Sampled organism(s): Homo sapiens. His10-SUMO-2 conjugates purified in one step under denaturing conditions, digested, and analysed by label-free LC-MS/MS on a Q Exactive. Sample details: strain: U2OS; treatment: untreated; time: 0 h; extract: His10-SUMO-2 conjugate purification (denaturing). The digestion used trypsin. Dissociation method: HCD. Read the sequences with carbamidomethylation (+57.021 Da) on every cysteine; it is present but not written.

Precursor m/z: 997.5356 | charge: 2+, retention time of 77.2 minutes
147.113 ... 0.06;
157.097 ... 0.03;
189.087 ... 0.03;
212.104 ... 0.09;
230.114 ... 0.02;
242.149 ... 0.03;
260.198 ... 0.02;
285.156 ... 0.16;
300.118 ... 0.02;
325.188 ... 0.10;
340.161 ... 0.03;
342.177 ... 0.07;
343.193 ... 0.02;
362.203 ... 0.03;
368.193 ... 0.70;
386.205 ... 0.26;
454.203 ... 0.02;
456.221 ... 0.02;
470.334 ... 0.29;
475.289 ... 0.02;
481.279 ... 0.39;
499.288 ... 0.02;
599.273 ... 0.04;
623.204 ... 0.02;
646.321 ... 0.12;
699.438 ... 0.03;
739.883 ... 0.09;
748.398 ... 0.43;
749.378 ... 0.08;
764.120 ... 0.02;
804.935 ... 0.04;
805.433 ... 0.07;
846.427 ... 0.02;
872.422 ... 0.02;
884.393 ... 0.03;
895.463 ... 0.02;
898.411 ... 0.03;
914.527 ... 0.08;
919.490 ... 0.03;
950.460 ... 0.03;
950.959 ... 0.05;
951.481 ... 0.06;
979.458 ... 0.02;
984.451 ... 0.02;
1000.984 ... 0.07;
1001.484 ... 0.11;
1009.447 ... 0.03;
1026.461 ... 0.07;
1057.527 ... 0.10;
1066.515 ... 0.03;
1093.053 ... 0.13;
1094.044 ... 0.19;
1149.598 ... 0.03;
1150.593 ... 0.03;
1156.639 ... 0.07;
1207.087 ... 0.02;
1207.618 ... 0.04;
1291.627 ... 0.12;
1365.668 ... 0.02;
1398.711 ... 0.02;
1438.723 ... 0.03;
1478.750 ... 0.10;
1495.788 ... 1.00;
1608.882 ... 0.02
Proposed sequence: (+43.01)-IQTLPNQNQSQTQPLLK 0.99
Calculated mass: 1993.0593 Da
Precursor error: -1.3 ppm
Cleavages seen: 11 of 16
Protein's organism: Homo sapiens
Order not shown by the fragments: N6-Q7, N8-Q9, S10-Q11, T12-Q13, P14-L15
Annotation:
147.113 ... 0.06 <y1>;
157.097 ... 0.03 <b1>;
189.087 ... 0.03 <n/a>;
212.104 ... 0.09 <int. PN>;
230.114 ... 0.02 <int. QT>;
242.149 ... 0.03 <n/a>;
260.198 ... 0.02 <y2>;
285.156 ... 0.16 <b2>;
300.118 ... 0.02 <n/a>;
325.188 ... 0.10 <int. LPN>;
340.161 ... 0.03 <int. PNQ>;
342.177 ... 0.07 <n/a>;
343.193 ... 0.02 <n/a>;
362.203 ... 0.03 <n/a>;
368.193 ... 0.70 <b3-H2O>;
386.205 ... 0.26 <b3>;
454.203 ... 0.02 <int. PNQN>;
456.221 ... 0.02 <n/a>;
470.334 ... 0.29 <y4>;
475.289 ... 0.02 <n/a>;
481.279 ... 0.39 <b4-H2O>;
499.288 ... 0.02 <b4>;
599.273 ... 0.04 <n/a>;
623.204 ... 0.02 <n/a>;
646.321 ... 0.12 <n/a>;
699.438 ... 0.03 <y6>;
739.883 ... 0.09 <y13-NH3²⁺>;
748.398 ... 0.43 <y13²⁺>;
749.378 ... 0.08 <n/a>;
764.120 ... 0.02 <n/a>;
804.935 ... 0.04 <y14²⁺>;
805.433 ... 0.07 <y14²⁺ 13C>;
846.427 ... 0.02 <n/a>;
872.422 ... 0.02 <n/a>;
884.393 ... 0.03 <n/a>;
895.463 ... 0.02 <n/a>;
898.411 ... 0.03 <n/a>;
914.527 ... 0.08 <y8>;
919.490 ... 0.03 <y16²⁺>;
950.460 ... 0.03 <n/a>;
950.959 ... 0.05 <n/a>;
951.481 ... 0.06 <n/a>;
979.458 ... 0.02 <n/a>;
984.451 ... 0.02 <n/a>;
1000.984 ... 0.07 <n/a>;
1001.484 ... 0.11 <n/a>;
1009.447 ... 0.03 <n/a>;
1026.461 ... 0.07 <n/a>;
1057.527 ... 0.10 <n/a>;
1066.515 ... 0.03 <n/a>;
1093.053 ... 0.13 <n/a>;
1094.044 ... 0.19 <n/a>;
1149.598 ... 0.03 <n/a>;
1150.593 ... 0.03 <n/a>;
1156.639 ... 0.07 <y10>;
1207.087 ... 0.02 <n/a>;
1207.618 ... 0.04 <n/a>;
1291.627 ... 0.12 <n/a>;
1365.668 ... 0.02 <n/a>;
1398.711 ... 0.02 <y12>;
1438.723 ... 0.03 <n/a>;
1478.750 ... 0.10 <y13-NH3>;
1495.788 ... 1.00 <y13>;
1608.882 ... 0.02 <y14>